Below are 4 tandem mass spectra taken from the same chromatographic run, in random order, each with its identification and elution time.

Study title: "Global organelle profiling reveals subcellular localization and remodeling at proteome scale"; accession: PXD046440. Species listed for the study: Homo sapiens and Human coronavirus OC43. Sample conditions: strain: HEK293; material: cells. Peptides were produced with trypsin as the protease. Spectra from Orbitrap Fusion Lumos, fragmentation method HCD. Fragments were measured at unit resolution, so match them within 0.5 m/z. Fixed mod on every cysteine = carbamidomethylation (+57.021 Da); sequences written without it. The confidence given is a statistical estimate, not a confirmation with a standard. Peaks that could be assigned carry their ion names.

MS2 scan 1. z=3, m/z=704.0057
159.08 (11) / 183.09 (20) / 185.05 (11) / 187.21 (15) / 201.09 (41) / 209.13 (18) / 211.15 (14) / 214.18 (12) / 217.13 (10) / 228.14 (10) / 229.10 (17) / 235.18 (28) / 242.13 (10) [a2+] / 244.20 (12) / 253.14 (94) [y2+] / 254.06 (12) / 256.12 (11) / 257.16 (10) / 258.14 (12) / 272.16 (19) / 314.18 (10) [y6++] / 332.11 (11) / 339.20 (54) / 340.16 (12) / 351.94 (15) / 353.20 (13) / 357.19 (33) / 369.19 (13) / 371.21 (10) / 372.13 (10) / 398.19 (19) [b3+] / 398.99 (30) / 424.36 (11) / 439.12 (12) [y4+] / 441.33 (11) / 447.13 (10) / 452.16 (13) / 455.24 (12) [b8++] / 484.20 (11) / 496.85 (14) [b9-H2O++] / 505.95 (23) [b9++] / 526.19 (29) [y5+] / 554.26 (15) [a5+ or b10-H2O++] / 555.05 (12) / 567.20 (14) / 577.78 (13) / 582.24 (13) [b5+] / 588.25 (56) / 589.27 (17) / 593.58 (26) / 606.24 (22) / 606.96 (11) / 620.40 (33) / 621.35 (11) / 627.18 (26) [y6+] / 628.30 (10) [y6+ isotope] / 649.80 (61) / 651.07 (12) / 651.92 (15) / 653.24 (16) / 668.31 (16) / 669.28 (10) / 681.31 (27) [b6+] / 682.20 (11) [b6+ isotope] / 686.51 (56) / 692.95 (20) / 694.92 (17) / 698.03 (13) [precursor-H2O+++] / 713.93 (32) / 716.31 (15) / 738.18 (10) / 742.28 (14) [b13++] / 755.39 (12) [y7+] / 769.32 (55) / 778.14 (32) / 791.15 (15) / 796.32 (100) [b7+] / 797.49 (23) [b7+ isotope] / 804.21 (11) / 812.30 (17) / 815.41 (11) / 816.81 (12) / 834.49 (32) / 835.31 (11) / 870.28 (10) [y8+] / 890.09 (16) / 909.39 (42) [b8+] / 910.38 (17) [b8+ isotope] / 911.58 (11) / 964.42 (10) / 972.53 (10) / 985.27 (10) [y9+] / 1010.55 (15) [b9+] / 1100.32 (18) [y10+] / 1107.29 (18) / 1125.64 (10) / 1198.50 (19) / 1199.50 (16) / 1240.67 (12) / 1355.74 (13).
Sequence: IRQPSVDLTDDDQTSSVPH
Reliability: confident, 99%
Eluted at 31.4 min

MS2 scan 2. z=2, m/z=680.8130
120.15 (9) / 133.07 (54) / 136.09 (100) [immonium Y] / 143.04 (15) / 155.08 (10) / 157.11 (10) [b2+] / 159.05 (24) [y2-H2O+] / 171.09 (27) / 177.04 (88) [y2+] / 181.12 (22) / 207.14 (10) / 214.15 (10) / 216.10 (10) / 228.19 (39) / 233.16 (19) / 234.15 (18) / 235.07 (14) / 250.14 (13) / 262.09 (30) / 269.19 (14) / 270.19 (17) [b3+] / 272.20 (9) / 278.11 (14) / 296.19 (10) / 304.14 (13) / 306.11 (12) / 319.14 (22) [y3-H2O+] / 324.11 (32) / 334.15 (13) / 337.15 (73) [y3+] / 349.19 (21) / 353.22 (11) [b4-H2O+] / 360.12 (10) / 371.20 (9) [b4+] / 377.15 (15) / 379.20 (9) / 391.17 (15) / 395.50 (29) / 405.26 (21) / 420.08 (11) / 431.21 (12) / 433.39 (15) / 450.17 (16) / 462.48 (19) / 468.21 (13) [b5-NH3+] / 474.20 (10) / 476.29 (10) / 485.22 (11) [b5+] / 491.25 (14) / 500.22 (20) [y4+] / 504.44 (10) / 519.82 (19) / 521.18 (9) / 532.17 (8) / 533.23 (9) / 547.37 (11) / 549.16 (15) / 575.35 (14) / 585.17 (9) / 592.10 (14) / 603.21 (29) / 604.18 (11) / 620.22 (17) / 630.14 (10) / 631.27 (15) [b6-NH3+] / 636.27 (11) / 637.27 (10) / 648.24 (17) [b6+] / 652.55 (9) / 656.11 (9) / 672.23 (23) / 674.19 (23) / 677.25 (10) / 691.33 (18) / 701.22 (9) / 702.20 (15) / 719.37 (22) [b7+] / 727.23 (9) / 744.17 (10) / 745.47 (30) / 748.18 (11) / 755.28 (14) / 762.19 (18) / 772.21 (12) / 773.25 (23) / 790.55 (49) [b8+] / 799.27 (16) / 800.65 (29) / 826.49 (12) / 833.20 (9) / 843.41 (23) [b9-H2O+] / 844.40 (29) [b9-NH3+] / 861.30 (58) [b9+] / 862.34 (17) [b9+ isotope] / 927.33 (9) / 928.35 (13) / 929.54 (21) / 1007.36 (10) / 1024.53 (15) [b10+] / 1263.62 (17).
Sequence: VGLTNYAAAYCTG
Reliability: confident, 99%
Eluted at 41.3 min

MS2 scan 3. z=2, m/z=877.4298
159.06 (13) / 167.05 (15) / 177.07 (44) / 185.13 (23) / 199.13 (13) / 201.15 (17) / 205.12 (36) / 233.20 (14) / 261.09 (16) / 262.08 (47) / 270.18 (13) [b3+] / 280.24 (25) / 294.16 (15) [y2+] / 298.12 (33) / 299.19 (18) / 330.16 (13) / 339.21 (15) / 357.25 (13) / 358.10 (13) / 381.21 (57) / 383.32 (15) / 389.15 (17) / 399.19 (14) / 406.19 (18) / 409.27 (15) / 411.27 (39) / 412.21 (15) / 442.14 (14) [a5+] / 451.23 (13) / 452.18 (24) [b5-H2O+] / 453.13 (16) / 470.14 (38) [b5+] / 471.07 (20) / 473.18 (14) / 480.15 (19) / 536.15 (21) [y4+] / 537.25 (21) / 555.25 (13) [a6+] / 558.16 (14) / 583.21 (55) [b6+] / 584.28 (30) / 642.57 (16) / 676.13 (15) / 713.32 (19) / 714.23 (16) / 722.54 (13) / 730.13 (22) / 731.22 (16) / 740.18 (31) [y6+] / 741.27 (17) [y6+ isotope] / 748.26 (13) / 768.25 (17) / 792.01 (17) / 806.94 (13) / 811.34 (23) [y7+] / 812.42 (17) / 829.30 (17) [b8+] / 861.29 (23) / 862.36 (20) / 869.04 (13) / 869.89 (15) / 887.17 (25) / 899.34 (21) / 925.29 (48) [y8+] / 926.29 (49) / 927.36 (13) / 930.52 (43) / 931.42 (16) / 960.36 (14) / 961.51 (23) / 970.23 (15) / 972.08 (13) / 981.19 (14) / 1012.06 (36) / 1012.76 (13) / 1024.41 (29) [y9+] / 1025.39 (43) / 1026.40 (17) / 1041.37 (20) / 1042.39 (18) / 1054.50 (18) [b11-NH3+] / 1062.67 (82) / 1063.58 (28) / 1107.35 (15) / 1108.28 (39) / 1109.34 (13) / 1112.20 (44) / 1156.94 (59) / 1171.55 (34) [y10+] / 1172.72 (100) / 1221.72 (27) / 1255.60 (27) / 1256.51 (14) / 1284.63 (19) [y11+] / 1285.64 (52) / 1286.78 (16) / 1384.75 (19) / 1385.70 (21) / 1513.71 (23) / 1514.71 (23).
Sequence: GDPSLLFVNAGM[Oxidation]NQFK
Reliability: confident, 99%
Eluted at 49.9 min

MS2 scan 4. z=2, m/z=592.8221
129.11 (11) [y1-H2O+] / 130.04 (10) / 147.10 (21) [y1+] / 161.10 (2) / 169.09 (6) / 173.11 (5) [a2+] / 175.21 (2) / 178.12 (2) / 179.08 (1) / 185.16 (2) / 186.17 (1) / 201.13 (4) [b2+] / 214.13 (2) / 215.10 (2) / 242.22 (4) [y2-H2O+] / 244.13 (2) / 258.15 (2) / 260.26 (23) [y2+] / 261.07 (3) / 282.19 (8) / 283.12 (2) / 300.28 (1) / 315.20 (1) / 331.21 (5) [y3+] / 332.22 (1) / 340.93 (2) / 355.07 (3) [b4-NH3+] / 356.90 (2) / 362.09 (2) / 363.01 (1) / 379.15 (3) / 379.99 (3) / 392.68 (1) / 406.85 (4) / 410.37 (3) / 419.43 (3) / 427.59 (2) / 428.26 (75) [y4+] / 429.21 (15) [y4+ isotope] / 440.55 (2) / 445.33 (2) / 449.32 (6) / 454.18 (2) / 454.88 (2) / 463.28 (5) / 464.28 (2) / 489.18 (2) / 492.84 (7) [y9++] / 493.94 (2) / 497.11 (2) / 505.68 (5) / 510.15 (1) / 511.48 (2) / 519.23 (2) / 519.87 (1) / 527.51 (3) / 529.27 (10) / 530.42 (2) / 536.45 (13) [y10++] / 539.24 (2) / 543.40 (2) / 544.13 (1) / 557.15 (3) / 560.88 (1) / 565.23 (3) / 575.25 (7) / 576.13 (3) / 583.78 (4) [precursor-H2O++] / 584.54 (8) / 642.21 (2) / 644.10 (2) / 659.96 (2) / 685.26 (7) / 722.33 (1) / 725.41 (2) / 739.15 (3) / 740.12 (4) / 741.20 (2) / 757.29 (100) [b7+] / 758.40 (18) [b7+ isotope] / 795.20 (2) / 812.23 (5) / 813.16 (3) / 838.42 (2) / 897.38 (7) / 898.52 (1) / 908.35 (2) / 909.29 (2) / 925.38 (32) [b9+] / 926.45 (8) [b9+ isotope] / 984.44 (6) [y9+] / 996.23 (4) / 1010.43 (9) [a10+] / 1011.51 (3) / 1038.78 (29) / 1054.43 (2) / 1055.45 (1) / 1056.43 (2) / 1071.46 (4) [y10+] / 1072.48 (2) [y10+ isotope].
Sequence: LSGNNRDPALK
Reliability: confident, 99%
Eluted at 8.3 min